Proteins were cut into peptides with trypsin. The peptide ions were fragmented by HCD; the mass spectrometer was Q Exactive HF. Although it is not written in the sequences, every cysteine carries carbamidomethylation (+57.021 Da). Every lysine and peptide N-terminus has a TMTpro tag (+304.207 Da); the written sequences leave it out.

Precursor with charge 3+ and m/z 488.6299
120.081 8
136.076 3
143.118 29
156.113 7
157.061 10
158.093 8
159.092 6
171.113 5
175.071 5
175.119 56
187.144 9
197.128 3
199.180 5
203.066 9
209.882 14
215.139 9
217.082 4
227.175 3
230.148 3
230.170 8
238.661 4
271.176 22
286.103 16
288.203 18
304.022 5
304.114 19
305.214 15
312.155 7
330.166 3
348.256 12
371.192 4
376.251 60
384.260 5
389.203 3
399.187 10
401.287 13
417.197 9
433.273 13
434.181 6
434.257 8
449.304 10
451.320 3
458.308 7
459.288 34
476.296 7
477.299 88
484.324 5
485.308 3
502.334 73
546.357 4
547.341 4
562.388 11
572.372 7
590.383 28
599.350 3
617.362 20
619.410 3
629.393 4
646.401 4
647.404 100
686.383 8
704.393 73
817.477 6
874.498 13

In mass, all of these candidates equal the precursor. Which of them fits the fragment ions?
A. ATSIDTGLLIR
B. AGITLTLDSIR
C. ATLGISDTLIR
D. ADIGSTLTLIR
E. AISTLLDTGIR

The answer is C, ATLGISDTLIR. The matched b and y ions number 5 for A, 8 for B, 12 for C, 5 for D and 3 for E.

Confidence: confident, 99%
Annotated peaks:
ion	m/z
LG-CO internal	143.12
y1-NH3	158.09
LG internal	171.11
SD-CO internal	175.07
y1	175.12
TL-CO internal	187.14
TL-H2O internal	197.13
LI-CO internal	199.18
SD internal	203.07
TL internal	215.14
DT internal	217.08
LI internal	227.18
y2-NH3	271.18
SDT-H2O internal	286.10
y2	288.20
SDT internal	304.11
whole tag	305.21
DTL-H2O internal	312.16
DTL internal	330.17
a1	348.26
b1	376.25
y3-NH3	384.26
y3	401.29
ISDT internal	417.20
a2	449.30
b2-H2O	459.29
b2	477.30
y4-H2O	484.32
y4-NH3	485.31
y4	502.33
a3	562.39
b3-H2O	572.37
b3	590.38
y5-H2O	599.35
y5	617.36
a4	619.41
b4-H2O	629.39
b4	647.40
y6-H2O	686.38
y6	704.39
y7	817.48
y8	874.50